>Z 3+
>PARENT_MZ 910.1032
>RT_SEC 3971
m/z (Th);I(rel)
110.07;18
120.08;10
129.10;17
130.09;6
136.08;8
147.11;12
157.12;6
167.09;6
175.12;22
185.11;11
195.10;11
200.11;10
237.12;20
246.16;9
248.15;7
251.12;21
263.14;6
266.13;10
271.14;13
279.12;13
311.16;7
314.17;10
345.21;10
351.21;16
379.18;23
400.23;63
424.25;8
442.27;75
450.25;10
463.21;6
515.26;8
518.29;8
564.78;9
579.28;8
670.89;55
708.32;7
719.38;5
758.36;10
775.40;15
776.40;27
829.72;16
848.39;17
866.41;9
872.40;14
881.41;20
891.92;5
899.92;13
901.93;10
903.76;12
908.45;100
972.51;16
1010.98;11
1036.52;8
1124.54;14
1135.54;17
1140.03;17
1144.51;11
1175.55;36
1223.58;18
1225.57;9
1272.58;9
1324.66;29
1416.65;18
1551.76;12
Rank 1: IAGHAEEYGAETLERM[+15.9949]FTTYPPTK (0.90)
Formula: C121H182N30O40S; Monoisotopic mass: 2727.2850 Da; Mass error: +1.0 ppm; Cleavages seen: 10 of 23; Neutral mass: 2727.288 Da
Annotation:
110.07	Imm-H
120.08	Imm-F
129.10	y1-H2O+
136.08	Imm-Y
147.11	y1+
266.13	internal-AGH
345.21	y3+
424.25	y4-H2O+
442.27	y4+
450.25	b5+
579.28	b6+
708.32	b7+
829.72	y21+++
872.40	y23+++
1010.98	y17++
1140.03	y19++
1175.55	y20++
1272.58	y22++

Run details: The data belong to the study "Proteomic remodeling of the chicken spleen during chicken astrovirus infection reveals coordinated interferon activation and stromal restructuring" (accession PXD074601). Organism of origin: Gallus gallus. Spleen homogenized in SDS buffer, FASP digestion with trypsin/LysC after TCEP reduction and MMTS alkylation; nanoAcquity UPLC RP-18 160 min gradient, Q Exactive, data-dependent top-12 MS/MS, label-free quantification. Experimental condition: strain: specific-pathogen-free White Leghorn; material: spleen; time: 4 days post-infection. For digestion, trypsin was used. Instrument = Q Exactive.